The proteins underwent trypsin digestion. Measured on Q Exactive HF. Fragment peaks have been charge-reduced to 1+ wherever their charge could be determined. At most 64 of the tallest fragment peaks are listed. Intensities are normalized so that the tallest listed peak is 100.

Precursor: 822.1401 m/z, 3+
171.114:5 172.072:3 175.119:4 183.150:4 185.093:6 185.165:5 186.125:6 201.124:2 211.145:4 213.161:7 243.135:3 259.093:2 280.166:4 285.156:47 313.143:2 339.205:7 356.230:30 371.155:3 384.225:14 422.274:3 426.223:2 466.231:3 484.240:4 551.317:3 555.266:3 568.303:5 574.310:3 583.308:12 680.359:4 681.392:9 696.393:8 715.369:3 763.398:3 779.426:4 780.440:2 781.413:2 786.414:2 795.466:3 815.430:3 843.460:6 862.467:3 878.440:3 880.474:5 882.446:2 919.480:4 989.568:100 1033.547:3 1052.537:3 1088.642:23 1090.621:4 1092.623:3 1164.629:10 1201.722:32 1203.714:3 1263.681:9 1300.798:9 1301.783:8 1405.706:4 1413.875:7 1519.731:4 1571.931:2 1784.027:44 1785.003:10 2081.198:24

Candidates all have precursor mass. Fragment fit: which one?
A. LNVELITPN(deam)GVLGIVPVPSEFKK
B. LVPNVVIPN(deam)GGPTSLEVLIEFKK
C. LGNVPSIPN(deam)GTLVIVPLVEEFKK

C fits best.

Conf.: fairly confident, 95%
Assigned peaks: 422.274 is y3, 551.317 is y4, 680.359 is y5, 779.426 is y6, 989.568 is y8, 1088.642 is y9, 1201.722 is y10, 1300.798 is y11, 1413.875 is y12, 1571.931 is y14, 1784.027 is y16, 2081.198 is y19, 1090.621 is y20^2+, 171.114 is b2, 285.156 is b3, 384.225 is b4, 568.303 is b6, 681.392 is b7, 1164.629 is b12, 1263.681 is b13, 1033.547 is b11-18, 356.230 is a4, 172.072 is int(GN), 183.150 is int(IP-28), 185.093 is int(PS), 185.165 is int(LV-28), 201.124 is int(SI), 211.145 is int(IP), 213.161 is int(LV), 259.093 is int(EE), 371.155 is int(PN(deam)GT), 484.240 is int(PN(deam)GTL), 583.308 is int(PN(deam)GTLV), 715.369 is int(PLVEEF)